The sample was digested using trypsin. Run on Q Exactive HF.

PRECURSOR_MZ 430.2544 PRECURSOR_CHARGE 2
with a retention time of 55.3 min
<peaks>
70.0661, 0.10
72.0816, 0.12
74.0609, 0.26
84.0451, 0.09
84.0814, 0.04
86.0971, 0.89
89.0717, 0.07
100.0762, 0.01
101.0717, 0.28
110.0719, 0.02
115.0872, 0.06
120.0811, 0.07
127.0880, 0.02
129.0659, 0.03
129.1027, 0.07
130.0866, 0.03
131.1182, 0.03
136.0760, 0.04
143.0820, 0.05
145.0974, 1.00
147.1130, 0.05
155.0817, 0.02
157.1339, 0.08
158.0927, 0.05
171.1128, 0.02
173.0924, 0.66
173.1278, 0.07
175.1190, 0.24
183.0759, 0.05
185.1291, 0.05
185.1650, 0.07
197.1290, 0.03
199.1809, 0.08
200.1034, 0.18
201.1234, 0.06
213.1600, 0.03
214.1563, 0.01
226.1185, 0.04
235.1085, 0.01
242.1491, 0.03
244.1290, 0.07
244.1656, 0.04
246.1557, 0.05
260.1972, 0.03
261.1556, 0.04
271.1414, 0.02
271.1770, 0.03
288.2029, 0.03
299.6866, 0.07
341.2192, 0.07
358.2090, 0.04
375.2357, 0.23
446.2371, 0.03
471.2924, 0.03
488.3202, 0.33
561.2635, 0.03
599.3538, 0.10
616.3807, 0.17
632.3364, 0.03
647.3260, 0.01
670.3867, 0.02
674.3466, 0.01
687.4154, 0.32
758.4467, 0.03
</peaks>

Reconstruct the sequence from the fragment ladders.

The 2+ precursor ion, m/z 430.2544, has neutral mass 858.494 Da.

y ladder, starting at 19.018 for water plus a proton, read from the C-terminus:
y1 175.1190: +156.1012 = R
y2 288.2029: +113.0839 = L/I
y3 375.2357: +87.0328 = S
y4 488.3202: +113.0845 = L/I
y5 616.3807: +128.0605 = Q
y6 687.4154: +71.0347 = A
y7 758.4467: +71.0313 = A
MH+ - last y ion: 101.05 = T

The b series goes from the N-terminus, and its starting value is a proton (1.007):
b2 173.0924: +172.0851 = tentatively A + T, order unknown
b3 244.1290: +71.0366 = A

Assigned peptide TAAQISLR, theoretical mass 858.492 Da. Note that the steps do not separate L from I.

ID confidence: almost certain
Peak identities: 175.12 y1 +R | 288.20 y2 +L | 375.24 y3 +S | 488.32 y4 +I | 616.38 y5 +Q | 687.42 y6 +A | 758.45 y7 +A | 173.09 b2 +TA | 244.13 b3 +A | 158.09 y1-NH3 | 271.18 y2-NH3 | 358.21 y3-NH3 | 471.29 y4-NH3 | 599.35 y5-NH3 | 299.69 y5-H2O++ | 670.39 y6-NH3 | 155.08 b2-H2O | 226.12 b3-H2O | 74.06 a1 | 145.10 a2 | 115.09 internal-AA-CO | 143.08 internal-AA | 173.13 internal-IS-CO | 200.10 internal-AQ | 201.12 internal-IS | 214.16 internal-QI-CO | 242.15 internal-QI | 271.14 internal-AAQ | 84.05 immonium Q-NH3 | 86.10 immonium L/I | 101.07 immonium Q